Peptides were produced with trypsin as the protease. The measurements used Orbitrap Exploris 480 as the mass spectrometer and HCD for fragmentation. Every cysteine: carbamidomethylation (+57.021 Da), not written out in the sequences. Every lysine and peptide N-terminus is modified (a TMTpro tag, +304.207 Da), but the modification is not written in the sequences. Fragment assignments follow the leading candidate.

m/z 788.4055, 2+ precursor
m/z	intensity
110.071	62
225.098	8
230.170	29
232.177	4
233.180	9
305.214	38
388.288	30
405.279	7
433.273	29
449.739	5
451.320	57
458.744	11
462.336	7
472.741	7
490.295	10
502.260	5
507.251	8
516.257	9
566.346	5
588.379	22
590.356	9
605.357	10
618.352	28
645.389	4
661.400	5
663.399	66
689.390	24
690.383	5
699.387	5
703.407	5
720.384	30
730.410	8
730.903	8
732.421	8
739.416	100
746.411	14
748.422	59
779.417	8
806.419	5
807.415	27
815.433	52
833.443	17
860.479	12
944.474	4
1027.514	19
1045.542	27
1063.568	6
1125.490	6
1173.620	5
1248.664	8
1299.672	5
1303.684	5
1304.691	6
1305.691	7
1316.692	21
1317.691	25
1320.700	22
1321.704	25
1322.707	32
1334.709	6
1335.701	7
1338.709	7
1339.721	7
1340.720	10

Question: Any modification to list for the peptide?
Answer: Yes, report phosphorylation on S6.

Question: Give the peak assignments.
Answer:
  451.320 y(1)
  566.346 y(2)
  663.399 y(3)
  433.273 b(1)
  490.295 b(2)
  618.352 b(3)
  689.390 b(4)
  746.411 b(5)
  1125.490 b(8)
  645.389 y(3)-H2O
  732.421 y(4)-H3PO4
  860.479 y(6)-H3PO4
  815.433 b(6)-H3PO4
  1027.514 b(8)-H3PO4
  405.279 a(1)
  590.356 a(3)
  661.400 a(4)
  739.416 p-H3PO4^2
  305.214 intact tag

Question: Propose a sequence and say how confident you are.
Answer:
1) QGQAGS[Phospho]PDK (99%)

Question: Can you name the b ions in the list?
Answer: b1, b2, b3, b4, b5 and b8.

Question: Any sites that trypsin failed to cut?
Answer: None were missed.

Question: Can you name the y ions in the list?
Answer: y1, y2 and y3.

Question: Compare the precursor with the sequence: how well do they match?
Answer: Error +0.9 ppm vs. calculated m/z 788.4048.